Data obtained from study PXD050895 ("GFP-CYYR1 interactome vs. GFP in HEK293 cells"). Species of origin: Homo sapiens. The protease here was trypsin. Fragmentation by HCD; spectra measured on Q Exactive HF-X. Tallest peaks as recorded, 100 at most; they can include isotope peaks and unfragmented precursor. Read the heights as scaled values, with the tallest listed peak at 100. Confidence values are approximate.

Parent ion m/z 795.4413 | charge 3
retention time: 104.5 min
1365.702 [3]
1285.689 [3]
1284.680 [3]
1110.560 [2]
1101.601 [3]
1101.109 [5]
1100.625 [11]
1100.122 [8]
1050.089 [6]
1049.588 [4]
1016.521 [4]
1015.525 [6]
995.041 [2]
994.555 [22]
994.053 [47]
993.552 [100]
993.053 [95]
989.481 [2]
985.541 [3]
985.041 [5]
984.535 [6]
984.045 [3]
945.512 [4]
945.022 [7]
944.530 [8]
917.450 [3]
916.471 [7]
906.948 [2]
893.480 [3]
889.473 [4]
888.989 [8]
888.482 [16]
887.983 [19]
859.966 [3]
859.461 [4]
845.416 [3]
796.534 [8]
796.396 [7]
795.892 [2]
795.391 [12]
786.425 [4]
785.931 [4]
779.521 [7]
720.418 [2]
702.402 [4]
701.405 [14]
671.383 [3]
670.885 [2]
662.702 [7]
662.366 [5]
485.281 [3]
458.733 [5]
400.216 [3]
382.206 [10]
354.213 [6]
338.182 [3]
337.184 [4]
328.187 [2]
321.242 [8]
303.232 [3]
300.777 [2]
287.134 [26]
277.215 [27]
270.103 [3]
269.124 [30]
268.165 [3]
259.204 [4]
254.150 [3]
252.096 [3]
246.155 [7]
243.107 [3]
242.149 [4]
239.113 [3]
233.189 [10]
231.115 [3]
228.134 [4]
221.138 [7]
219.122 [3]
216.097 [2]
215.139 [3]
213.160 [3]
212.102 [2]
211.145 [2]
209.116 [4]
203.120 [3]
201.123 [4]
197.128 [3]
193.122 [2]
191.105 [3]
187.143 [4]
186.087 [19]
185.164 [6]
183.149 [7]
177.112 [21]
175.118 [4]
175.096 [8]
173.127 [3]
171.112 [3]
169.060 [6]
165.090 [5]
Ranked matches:
1. GQTLPLGFMVNLLALDGLREAR (0.99)
Calculated mass: 2383.3046 Da | Bond coverage: 12 of 21 | Protein match: SAC3 domain-containing protein 1 (SAC3D1, A6NKF1) | Precursor neutral mass: 2383.302 Da
Marked peaks:
175.12 → y1
246.16 → y2
701.41 → y6
670.89 → y12²⁺
720.42 → y13²⁺
785.93 → y14²⁺
859.46 → y15²⁺
887.98 → y16²⁺
944.53 → y17²⁺
993.05 → y18²⁺
1049.59 → y19²⁺
1100.12 → y20²⁺
186.09 → b2
287.13 → b3
400.22 → b4
662.37 → y12-NH3²⁺
984.05 → y18-H2O²⁺
984.54 → y18-NH3²⁺
169.06 → b2-NH3
269.12 → b3-H2O
270.10 → b3-NH3
382.21 → b4-H2O
171.11 → int(LG)
183.15 → int(LP-CO)
187.14 → int(TL-CO)
197.13 → int(TL-H2O)
203.12 → int(MV-CO)
211.15 → int(LP)
215.14 → int(TL)
228.13 → int(NL)
231.12 → int(MV)
268.17 → int(PLG)
671.38 → y12²⁺+i
702.40 → y6+i
786.43 → y14²⁺+i
859.97 → y15²⁺+i
888.48 → y16²⁺+i
888.99 → y16²⁺+2i
985.04 → y18-NH3²⁺+i
985.54 → y18-NH3²⁺+2i
993.55 → y18²⁺+i
994.05 → y18²⁺+2i
994.56 → y18²⁺+3i
1050.09 → y19²⁺+i
1100.63 → y20²⁺+i